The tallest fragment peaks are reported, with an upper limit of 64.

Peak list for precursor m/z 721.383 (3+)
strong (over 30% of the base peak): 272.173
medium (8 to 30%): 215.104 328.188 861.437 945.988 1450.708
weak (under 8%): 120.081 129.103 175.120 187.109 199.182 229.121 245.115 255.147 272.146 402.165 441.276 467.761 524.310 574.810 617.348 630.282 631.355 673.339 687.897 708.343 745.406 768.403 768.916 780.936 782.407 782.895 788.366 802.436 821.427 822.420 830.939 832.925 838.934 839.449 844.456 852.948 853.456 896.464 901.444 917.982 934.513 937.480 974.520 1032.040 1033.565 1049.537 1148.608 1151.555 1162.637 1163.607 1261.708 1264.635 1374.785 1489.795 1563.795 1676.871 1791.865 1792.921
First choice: VDLLGEIRHDILDNTADPR - 99%
PTMs: none; Formula: C92H152N28O32; Monoisotopic mass: 2161.1127 Da; Backbone bonds with an ion: 14 of 18; Measured neutral mass: 2161.127 Da; Order not fixed by the main ion series: I7-D10, A16-D17
Ion assignments: 175.120 = y1, 187.109 = a2, 215.104 = b2, 229.121 = internal DL, 255.147 = y2-NH3, 272.173 = y2, 328.188 = b3, 402.165 = internal DNTA, 441.276 = b4, 574.810 = b10^2, 631.355 = b11^2, 673.339 = y6, 687.897 = b12^2, 745.406 = b13^2, 768.403 = y13^2, 788.366 = y7, 802.436 = b14^2, 832.925 = y14^2, 844.456 = b15-NH3^2, 852.948 = b15^2, 853.456 = b15^2 isotope, 861.437 = y15^2, 901.444 = y8, 917.982 = y16^2, 937.480 = b17-NH3^2, 945.988 = b17^2, 974.520 = y17^2, 1032.040 = y18^2, 1148.608 = b10, 1261.708 = b11, 1374.785 = b12, 1489.795 = b13

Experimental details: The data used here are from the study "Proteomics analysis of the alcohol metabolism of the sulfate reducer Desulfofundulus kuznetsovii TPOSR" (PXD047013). The sample comes from Desulfofundulus sp. TPOSR. Sample details: strain: TPOSR (DSM 110707); genome: GCF_011393055.1; material: cells; treatment: methanol (20 mM) as electron donor; time: mid-exponential phase. Digestion of the proteins employed trypsin. Spectra from Orbitrap Exploris 480, fragmentation method HCD.